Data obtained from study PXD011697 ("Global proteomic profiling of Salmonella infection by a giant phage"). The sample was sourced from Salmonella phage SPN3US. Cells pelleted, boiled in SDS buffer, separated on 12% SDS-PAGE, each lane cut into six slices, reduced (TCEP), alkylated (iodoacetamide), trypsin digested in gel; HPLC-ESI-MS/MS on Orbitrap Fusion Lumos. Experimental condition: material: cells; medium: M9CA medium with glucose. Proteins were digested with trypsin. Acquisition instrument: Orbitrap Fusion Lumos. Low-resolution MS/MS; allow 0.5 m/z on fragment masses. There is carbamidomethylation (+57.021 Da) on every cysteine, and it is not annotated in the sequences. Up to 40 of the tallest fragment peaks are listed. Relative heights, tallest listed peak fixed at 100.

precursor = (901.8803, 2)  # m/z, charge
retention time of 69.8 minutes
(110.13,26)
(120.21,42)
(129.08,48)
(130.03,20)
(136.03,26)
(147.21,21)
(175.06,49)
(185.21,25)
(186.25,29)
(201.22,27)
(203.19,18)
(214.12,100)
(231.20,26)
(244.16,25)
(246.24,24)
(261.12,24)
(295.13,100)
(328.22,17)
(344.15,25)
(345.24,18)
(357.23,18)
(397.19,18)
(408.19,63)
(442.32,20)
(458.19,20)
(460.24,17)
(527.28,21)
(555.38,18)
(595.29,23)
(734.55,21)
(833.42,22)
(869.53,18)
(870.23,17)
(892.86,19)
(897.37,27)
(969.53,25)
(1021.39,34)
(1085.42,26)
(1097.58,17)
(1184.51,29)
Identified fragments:
136.03	imm(Y)
175.06	y1+
295.13	b2+
408.19	b3+
527.28	a4+
555.38	b4+
892.86	prec-H2O++
897.37	y8+
1085.42	y10+
Best candidate: FM[Oxidation]LFYGMSSESAM[Oxidation]NR, favoured / FM[Oxidation]LFYGM[Oxidation]SSESAMNR, outside chance